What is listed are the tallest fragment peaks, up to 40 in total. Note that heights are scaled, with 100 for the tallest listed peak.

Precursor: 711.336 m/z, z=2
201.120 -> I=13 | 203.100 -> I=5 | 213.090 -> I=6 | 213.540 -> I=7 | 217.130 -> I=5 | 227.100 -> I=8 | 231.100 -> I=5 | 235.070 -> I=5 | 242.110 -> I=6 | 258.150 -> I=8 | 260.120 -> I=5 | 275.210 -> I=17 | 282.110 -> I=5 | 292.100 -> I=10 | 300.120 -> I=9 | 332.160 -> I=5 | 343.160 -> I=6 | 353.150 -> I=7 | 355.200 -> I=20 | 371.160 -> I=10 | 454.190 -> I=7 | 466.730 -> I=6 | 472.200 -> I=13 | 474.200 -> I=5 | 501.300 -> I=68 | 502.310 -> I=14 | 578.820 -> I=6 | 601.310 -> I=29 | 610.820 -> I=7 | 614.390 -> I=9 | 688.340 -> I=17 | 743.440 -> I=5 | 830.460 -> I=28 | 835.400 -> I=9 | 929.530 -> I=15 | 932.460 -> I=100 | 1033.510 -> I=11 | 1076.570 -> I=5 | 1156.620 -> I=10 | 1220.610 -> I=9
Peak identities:
601.310 y(6)
688.340 y(7) +S
835.400 y(8) +F
932.460 y(9) +P
466.730 y(9)^2+
1033.510 y(10) +T
231.100 b(2) +ET
213.090 b(2)-H2O
300.120 b(3)-H2O
371.160 b(4)-H2O
472.200 b(5)-H2O
203.100 a(2)
332.160 int PFS
Possible peptides:
1. ETSATPFSPGASNR: 0.90
Molecular formula: C59H92N18O23
Theoretical neutral mass: 1420.6583 Da
Cleavages seen: 6 of 13
Protein: Testis expressed 264 (Tex264, A6I2V0)
Residues: 236-249
Observed mass: 1420.657 Da
Residues the ladder does not order: E1-T2, S3-A4, P9-R14

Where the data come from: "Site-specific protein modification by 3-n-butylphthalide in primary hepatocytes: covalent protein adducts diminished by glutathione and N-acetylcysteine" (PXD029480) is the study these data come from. Sample from Rattus norvegicus. The protease here was trypsin. Mass spectrometer: Q Exactive HF-X.